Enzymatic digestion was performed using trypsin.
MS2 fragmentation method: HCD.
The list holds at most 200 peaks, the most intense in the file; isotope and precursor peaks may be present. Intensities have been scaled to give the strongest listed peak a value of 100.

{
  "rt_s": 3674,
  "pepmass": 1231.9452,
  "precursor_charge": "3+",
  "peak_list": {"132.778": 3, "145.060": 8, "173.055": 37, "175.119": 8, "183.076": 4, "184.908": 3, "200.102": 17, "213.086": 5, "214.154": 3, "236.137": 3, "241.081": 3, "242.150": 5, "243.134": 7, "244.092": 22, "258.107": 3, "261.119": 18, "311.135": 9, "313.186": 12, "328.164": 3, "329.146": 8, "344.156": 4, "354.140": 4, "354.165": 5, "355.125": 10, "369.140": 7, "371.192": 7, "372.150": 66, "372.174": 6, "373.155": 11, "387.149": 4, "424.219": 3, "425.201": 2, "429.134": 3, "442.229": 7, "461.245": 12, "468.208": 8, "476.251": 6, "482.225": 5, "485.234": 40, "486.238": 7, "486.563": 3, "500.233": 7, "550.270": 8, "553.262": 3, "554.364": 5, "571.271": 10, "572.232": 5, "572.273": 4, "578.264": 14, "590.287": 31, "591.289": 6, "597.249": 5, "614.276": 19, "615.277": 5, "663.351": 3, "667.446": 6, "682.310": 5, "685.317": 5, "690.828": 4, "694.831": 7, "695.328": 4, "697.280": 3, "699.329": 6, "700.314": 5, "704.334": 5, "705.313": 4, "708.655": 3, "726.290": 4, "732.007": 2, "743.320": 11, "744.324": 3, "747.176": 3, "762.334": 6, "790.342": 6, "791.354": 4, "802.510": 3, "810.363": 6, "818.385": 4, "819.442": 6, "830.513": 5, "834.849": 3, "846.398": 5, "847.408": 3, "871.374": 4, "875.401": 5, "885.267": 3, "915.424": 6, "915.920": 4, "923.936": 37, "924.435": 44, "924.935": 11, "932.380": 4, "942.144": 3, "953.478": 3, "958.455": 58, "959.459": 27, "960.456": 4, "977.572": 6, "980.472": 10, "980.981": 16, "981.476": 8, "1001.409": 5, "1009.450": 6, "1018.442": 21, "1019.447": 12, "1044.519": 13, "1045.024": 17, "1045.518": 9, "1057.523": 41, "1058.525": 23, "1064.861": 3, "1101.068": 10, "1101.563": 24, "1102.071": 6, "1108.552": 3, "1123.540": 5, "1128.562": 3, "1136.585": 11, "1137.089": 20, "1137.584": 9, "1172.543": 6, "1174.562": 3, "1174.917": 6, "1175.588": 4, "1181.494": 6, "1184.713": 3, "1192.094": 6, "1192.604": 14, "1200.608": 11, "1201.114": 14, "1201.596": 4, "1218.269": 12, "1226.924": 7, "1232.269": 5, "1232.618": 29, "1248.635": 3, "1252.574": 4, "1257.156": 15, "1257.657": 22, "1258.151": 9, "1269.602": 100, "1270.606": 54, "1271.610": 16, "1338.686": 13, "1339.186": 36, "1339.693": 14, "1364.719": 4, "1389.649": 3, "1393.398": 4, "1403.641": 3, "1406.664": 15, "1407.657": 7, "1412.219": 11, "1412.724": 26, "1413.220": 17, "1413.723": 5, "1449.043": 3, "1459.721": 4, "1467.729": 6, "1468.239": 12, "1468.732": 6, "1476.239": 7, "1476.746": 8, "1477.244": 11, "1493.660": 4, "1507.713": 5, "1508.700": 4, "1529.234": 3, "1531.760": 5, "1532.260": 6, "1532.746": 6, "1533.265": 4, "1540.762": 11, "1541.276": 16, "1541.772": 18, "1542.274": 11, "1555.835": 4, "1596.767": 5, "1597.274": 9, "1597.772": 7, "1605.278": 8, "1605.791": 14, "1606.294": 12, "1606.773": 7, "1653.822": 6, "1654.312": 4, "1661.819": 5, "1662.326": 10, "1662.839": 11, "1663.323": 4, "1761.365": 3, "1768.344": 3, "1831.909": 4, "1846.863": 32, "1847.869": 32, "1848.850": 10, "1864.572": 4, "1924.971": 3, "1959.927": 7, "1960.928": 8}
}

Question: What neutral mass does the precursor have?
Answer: Multiplying (m/z − 1.00728) by 3 gives a neutral mass of 3692.814 Da.

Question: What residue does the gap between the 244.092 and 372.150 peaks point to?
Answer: gap=128.058; residue=glutamine (Q); residue mass=128.059

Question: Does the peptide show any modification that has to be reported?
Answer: Yes, the peptide carries carbamylation on the N-terminus.

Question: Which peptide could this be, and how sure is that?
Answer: (+43.01)-EAQLEEQFYLQALKLPNQTHPDVPVGDESQAR 99%

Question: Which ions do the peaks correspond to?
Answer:
a1 145.060
b1 173.055
y1 175.119
int. AQ 200.102
int. PD 213.086
int. QL-28 214.154
int. QL 242.150
int. LE 243.134
b2 244.092
int. EQ 258.107
int. FY 311.135
int. AQL 313.186
a3 344.156
b3-18 354.140
int. LEE-18 354.165
b3-17 355.125
int. EEQ-18 369.140
int. QLE 371.192
b3 372.150
int. LEE 372.174
b3 iso1 373.155
int. EEQ 387.149
int. FYL 424.219
int. AQLE 442.229
y4 461.245
b4-17 468.208
int. YLQA 476.251
b4 485.234
b4 iso1 486.238
int. QLEE 500.233
y11-17^2 578.264
y5 590.287
y5 iso1 591.289
b5-17 597.249
b5 614.276
b5 iso1 615.277
y13-18^2 694.831
y13-18^2 iso1 695.328
y6 705.313
b6-17 726.290
b6 743.320
b6 iso1 744.324
y7 762.334
y15^2 818.385
b7 871.374
y16^2 875.401
y17-17^2 915.424
y17-17^2 iso1 915.920
y17^2 923.936
y17^2 iso1 924.435
y17^2 iso2 924.935
y9 958.455
y9 iso1 959.459
y9 iso2 960.456
y18^2 980.472
y18^2 iso1 980.981
y18^2 iso2 981.476
b8-17 1001.409
b8 1018.442
b8 iso1 1019.447
y19^2 1044.519
y19^2 iso1 1045.024
y19^2 iso2 1045.518
y10 1057.523
y10 iso1 1058.525
y20^2 1101.068
y20^2 iso1 1101.563
y20^2 iso2 1102.071
y21^2 1136.585
y21^2 iso1 1137.089
y21^2 iso2 1137.584
y11 1172.543
b9 1181.494
y22-17^2 1192.094
y22-17^2 iso1 1192.604
y22^2 1200.608
y22^2 iso1 1201.114
y23-17^2 1248.635
y12-17 1252.574
y23^2 1257.156
y23^2 iso1 1257.657
y23^2 iso2 1258.151
y12 1269.602
y12 iso1 1270.606
y12 iso2 1271.610
y24^2 1338.686
y24^2 iso1 1339.186
y24^2 iso2 1339.693
y13-17 1389.649
y13 1406.664
y13 iso1 1407.657
y25^2 1412.219
y25^2 iso1 1412.724
y25^2 iso2 1413.220
y25^2 iso3 1413.723
y26-17^2 1467.729
y26-17^2 iso1 1468.239
y26-17^2 iso2 1468.732
y26^2 1476.239
y26^2 iso1 1476.746
y26^2 iso2 1477.244
y14 1507.713
y27-18^2 1531.760
y27-18^2 iso1 1532.260
y27^2 1540.762
y27^2 iso1 1541.276
y27^2 iso2 1541.772
y27^2 iso3 1542.274
y28-17^2 1596.767
y28-17^2 iso1 1597.274
y28-17^2 iso2 1597.772
y28^2 1605.278
y28^2 iso1 1605.791
y28^2 iso2 1606.294
b13 1606.773
y29^2 1661.819
y29^2 iso1 1662.326
y29^2 iso2 1662.839
y31^2 1761.365
y17 1846.863
y17 iso1 1847.869
y18 1959.927
y18 iso1 1960.928